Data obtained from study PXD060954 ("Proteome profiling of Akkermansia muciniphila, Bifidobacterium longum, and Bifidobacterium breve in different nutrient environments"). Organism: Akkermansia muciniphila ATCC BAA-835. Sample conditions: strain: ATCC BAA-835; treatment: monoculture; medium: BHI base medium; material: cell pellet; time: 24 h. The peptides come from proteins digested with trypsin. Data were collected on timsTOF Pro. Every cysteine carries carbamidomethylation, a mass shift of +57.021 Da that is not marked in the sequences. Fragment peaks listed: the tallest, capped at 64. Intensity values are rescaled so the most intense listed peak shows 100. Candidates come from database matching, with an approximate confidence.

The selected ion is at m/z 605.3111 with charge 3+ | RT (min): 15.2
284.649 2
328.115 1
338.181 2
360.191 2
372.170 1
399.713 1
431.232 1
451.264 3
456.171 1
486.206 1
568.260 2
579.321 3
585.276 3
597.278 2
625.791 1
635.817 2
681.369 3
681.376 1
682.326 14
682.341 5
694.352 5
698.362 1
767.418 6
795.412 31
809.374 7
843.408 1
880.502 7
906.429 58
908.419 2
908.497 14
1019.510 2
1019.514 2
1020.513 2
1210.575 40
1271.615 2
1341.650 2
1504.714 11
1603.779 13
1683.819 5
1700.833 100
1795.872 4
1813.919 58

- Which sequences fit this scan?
  * IPVYAHNIPDDQIYR (0.99)

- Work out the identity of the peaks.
  y(2) (338.181), y(3) (451.264), y(4) (579.321), y(5) (694.352), y(6) (809.374), y(7) (906.429), y(8) (1019.514), y(10)^2 (635.817), y(11) (1341.650), y(12) (1504.714), y(13) (1603.779), y(14) (1700.833), b(6) (681.369), b(7) (795.412), b(8) (908.497), y(14)-NH3 (1683.819), a(7) (767.418), a(8) (880.502), parent (1813.919), internal PDD (328.115), internal PVY (360.191), internal PDDQ (456.171), internal YAHN (486.206), internal PVYAHN (682.326)

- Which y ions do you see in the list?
  y2, y3, y4, y5, y6, y7, y8, y10, y11, y12, y13 and y14.

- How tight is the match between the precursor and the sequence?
  m/z calculated: 605.3126. Resulting error: -2.4 ppm.